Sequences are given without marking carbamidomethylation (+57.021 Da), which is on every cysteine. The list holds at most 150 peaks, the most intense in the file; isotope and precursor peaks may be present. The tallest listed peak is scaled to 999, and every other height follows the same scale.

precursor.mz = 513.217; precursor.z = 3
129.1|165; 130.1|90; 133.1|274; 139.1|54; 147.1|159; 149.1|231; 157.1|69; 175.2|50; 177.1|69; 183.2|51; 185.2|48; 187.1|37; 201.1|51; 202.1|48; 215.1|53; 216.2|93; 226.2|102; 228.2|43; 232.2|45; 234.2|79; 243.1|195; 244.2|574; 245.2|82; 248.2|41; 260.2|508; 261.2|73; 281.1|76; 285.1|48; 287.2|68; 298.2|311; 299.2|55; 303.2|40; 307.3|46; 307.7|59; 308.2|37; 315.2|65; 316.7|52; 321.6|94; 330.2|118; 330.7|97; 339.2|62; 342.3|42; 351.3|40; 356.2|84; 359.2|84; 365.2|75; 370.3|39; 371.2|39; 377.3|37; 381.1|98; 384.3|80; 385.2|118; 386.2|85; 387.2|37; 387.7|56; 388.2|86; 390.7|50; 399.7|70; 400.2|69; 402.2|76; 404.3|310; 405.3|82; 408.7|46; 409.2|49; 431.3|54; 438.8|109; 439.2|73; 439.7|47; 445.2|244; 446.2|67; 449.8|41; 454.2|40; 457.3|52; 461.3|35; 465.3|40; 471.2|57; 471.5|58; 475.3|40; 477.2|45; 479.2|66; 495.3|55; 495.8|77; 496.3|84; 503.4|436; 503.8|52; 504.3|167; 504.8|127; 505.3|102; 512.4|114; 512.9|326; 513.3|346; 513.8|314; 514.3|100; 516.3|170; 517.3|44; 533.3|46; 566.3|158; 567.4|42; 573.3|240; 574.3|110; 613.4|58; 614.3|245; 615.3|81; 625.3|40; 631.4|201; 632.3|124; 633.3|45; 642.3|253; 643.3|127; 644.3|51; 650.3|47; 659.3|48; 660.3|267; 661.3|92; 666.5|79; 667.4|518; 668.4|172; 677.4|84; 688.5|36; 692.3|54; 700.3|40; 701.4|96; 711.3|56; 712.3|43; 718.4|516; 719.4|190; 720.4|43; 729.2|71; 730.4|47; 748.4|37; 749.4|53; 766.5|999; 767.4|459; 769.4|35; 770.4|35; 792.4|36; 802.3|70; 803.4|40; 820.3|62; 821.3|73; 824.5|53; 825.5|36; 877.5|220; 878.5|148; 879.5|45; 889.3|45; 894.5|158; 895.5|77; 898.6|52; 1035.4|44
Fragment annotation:
147.1 → y1
244.2 → y2
404.3 → y3
503.4 → y4
631.4 → y5
718.4 → y6
298.2 → b2
445.2 → b3
516.3 → b4
573.3 → b5
660.3 → b6
330.7 → b6++
820.3 → b7
1035.4 → b9
226.2 → y2-H2O
614.3 → y5-NH3
701.4 → y6-NH3
642.3 → b6-H2O
321.6 → b6-H2O++
133.1 → a1
405.3 → y3 M+1
446.2 → b3 M+1
517.3 → b4 M+1
574.3 → b5 M+1
615.3 → y5-NH3 M+1
643.3 → b6-H2O M+1
661.3 → b6 M+1
719.4 → y6 M+1
Top hit: CHFAGSCSQVCPK, firm
Modifications: only the fixed ones
Chemical formula: C62H96N20O20S3
Theoretical neutral mass: 1536.6272 Da
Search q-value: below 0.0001
Organism: Nitrosopumilus maritimus
Measured neutral mass: 1536.629 Da
Order not fixed by the main ion series: C1-H2

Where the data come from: The sample is from Nitrosopumilus maritimus SCM1. Recorded for this sample: strain: SCM1; material: whole cells; medium: trace metal clean medium with 1 mM ammonia. enzyme=trypsin. For these measurements the instrument was Orbitrap Fusion. Fragment masses are of low resolution, good to about 0.5 m/z.